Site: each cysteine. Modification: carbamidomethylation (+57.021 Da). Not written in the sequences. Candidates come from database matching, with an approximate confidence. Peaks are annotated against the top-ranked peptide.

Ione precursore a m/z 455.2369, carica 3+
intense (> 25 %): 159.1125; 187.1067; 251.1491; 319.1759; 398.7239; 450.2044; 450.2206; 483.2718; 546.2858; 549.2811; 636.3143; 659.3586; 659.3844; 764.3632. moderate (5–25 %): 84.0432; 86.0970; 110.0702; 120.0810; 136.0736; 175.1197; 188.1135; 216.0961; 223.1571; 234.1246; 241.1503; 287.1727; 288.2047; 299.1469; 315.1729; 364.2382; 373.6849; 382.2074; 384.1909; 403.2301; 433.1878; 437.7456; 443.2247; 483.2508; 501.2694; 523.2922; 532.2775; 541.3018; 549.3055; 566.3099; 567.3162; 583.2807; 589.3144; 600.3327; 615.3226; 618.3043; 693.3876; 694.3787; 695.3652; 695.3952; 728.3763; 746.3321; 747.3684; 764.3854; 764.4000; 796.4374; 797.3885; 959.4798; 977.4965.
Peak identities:
175.1197	y1 +R
319.1759	y3 +GS
450.2206	y4 +M
549.2811	y5 +V
636.3143	y6 +S
764.3632	y7 +Q
977.4965	y10 +GGV
589.3144	y12++ +VT
187.1067	b2 +SV
501.2694	b6
600.3327	b7 +V
433.1878	y4-NH3
618.3043	y6-H2O
373.6849	y7-H2O++
959.4798	y10-H2O
483.2508	b6-H2O
159.1125	a2
Peptide matches: {"SVVTGGVQSVMGSR": "firm, 99%"}
Modifications: none
Chemical formula: C55H98N18O20S
Precursor mass error: -2.7 ppm
Bonds covered: 9 of 13
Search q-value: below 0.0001
Protein's organism: Homo sapiens
Order taken from the database: S1-V2, V3-T4, G12-S13

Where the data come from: Source species: Homo sapiens. The peptides result from digestion with trypsin. These spectra were measured on TripleTOF 5600.